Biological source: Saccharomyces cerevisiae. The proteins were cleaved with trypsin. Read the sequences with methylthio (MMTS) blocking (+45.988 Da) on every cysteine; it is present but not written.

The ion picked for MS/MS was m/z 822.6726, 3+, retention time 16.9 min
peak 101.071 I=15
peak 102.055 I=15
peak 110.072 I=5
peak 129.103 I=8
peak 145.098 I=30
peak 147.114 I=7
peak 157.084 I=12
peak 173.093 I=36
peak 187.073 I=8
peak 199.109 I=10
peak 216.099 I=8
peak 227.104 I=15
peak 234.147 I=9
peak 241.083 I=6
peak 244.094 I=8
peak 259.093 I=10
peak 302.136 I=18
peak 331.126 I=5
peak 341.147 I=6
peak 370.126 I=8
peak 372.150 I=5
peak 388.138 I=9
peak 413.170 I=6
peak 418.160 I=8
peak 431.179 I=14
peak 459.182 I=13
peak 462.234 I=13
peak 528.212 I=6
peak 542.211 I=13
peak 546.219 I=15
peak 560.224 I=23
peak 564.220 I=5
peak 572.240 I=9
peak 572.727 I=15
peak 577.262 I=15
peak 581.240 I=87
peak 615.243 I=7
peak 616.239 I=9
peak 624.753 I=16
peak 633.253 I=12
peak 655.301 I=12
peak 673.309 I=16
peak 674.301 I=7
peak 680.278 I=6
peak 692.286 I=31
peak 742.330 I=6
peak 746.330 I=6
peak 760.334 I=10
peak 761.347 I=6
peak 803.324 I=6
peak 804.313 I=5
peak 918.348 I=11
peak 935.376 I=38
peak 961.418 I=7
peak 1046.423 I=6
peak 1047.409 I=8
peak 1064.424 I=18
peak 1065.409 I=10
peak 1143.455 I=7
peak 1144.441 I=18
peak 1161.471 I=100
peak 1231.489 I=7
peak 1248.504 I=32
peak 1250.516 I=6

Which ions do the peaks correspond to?
101.071 immonium Q, 102.055 immonium E, 129.103 y1-H2O, 145.098 a2, 147.114 y1, 173.093 b2, 187.073 internal-GE, 199.109 internal-PE-CO, 216.099 internal-QS, 227.104 internal-PE, 234.147 y2, 241.083 internal-EE-H2O, 244.094 internal-EN, 259.093 internal-EE, 302.136 b3, 331.126 internal-SGGE, 341.147 internal-PEN, 370.126 internal-EEE-H2O, 388.138 internal-EEE, 413.170 b4-H2O, 431.179 b4, 459.182 y8-H2O 2+, 462.234 y4, 542.211 b5-H2O, 560.224 b5, 572.727 y10-NH3 2+, 577.262 y5, 581.240 y10 2+, 616.239 y11-NH3 2+, 624.753 y11 2+, 655.301 b6-H2O, 673.309 b6, 680.278 y12-NH3 2+, 692.286 y6, 742.330 b7-H2O, 760.334 b7, 803.324 y7-H2O, 918.348 y8-NH3, 935.376 y8, 961.418 b10, 1064.424 y9, 1143.455 y10-H2O, 1144.441 y10-NH3, 1161.471 y10, 1231.489 y11-NH3, 1248.504 y11

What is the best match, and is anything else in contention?
1. TAEEELSSGGEQSPENEDDNNSK | 99%

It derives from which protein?
Mitochondrial intermembrane space import and assembly protein 40 (MIA40, P36046), residues 82 to 104.